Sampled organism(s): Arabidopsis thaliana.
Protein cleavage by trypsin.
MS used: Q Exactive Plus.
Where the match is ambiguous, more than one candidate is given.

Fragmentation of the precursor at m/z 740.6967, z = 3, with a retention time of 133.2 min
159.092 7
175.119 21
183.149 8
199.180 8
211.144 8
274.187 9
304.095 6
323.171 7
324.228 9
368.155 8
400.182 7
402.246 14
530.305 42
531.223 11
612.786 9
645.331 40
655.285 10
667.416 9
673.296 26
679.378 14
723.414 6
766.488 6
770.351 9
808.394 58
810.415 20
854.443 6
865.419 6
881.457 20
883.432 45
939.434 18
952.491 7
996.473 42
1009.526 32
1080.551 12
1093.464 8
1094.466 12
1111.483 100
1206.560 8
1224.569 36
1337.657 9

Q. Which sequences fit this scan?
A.
  AAMGGGLDPLLLN[Deamidated]GMYDQGAVR, very high

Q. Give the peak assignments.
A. 175.119 = y1; 183.149 = internal PL-CO; 211.144 = internal PL; 274.187 = y2; 304.095 = internal N[Deamidated]GM; 323.171 = y6^2; 324.228 = internal PLL; 402.246 = y4; 530.305 = y5; 612.786 = y11^2; 645.331 = y6; 655.285 = b8-H2O; 673.296 = b8; 770.351 = b9; 808.394 = y7; 865.419 = b10-H2O; 883.432 = b10; 939.434 = y8; 1093.464 = y10-H2O; 1094.466 = y10-NH3; 1111.483 = y10; 1206.560 = y11-H2O; 1224.569 = y11; 1337.657 = y12

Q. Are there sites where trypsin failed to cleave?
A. No missed sites.

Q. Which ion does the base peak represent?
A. m/z 1111.483, ion y10, the last 10 residues (NGMYDQGAVR), charge 1+.

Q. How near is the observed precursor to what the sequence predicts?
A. theoretical_mz=740.6978; error=-1.4 ppm.